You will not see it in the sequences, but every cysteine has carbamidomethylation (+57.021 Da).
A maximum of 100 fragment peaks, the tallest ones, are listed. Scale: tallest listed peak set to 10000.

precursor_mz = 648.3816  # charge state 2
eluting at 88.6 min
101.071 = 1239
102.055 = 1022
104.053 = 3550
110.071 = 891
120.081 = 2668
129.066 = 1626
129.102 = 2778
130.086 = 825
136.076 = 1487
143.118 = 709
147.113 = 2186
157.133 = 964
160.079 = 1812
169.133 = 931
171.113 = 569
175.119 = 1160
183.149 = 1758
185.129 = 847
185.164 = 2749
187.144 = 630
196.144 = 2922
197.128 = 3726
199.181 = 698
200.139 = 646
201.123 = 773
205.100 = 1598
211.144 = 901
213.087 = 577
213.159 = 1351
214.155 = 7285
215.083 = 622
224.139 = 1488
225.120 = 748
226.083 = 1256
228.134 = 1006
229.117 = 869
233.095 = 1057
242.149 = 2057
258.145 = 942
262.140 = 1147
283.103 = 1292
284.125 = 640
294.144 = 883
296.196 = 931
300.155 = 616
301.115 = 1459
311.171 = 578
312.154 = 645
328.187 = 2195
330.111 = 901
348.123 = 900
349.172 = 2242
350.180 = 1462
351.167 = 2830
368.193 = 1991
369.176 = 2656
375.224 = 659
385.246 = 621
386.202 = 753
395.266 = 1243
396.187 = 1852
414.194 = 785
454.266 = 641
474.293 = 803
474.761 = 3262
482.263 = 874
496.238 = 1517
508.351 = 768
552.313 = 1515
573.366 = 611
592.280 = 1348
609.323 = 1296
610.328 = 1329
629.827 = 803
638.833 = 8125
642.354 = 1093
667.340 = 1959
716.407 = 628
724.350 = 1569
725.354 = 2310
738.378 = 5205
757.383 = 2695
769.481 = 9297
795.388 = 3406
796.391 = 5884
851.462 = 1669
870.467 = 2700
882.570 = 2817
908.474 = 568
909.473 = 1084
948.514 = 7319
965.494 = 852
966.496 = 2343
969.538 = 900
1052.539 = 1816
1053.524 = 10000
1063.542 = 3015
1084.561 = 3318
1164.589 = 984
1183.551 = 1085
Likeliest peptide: ENGLLPVVVIDK, probability 90%
Elemental formula: C59H102N14O18; Theoretical neutral mass: 1294.7497 Da; Mass error: -0.8 ppm; Explained intensity: 16%; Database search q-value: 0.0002; Protein's organism: Bacteroides intestinalis; Precursor neutral mass: 1294.749 Da
Peak identities: 102.055 (a1), 129.102 (y1-H2O), 130.086 (y1-NH3), 147.113 (y1), 226.083 (b2-H2O), 262.140 (y2), 283.103 (b3-H2O), 301.115 (b3), 375.224 (y3), 385.246 (y7++), 386.202 (a4), 396.187 (b4-H2O), 414.194 (b4), 474.293 (y4), 573.366 (y5), 769.481 (y7), 882.570 (y8)
Likely also present: MTDPIADYLTR/2 at m/z 648.31, with 175.119 (y1), 233.095 (b2), 348.123 (b3), 552.313 (y4), 667.340 (y5), 738.378 (y6), 851.462 (y7), 948.514 (y8), 1063.542 (y9), 1164.589 (y10)

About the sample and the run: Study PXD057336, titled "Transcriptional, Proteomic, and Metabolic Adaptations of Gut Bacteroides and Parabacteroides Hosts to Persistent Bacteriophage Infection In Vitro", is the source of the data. The peptides result from digestion with trypsin. Spectra were recorded on Orbitrap Exploris 480 using HCD fragmentation.